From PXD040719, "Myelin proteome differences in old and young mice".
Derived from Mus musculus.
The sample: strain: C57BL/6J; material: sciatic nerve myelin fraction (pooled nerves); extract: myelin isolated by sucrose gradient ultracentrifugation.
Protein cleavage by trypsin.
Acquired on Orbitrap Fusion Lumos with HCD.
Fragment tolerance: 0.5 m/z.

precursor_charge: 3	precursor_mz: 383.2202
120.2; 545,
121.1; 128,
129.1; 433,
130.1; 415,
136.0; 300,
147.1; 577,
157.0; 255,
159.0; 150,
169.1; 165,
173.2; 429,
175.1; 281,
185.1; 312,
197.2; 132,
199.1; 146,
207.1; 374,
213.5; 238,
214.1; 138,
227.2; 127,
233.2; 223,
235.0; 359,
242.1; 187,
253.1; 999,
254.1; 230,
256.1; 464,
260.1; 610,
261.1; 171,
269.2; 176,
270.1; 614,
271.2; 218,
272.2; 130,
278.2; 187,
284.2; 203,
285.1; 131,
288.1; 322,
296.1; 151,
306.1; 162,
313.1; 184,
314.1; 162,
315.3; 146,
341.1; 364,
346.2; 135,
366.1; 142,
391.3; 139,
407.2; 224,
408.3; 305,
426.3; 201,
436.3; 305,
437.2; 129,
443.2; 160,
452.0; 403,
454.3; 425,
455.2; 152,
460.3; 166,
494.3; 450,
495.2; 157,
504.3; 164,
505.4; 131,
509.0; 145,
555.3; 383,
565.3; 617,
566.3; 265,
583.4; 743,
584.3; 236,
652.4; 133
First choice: LRPSEASFLK (confidence 99%)
Calculated monoisotopic mass: 1146.6397 Da; Cleavages seen: 8 of 9; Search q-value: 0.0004; From protein: Utrophin (Utrn, E9Q6R7); Residues: 2046-2055; Taxon: Mus musculus; Observed mass: 1146.639 Da; Order not fixed by the main ion series: L1-R2
Marked peaks: imm(F) at 120.2 | y1-H2O at 129.1 | y1 at 147.1 | y2 at 260.1 | b2 at 270.1 | y7²⁺ at 391.3 | y3 at 407.2 | a4 at 426.3 | b4 at 454.3 | b4+i at 455.2 | y4 at 494.3 | y4+i at 495.2 | y5 at 565.3 | y5+i at 566.3 | b5 at 583.4 | b5+i at 584.3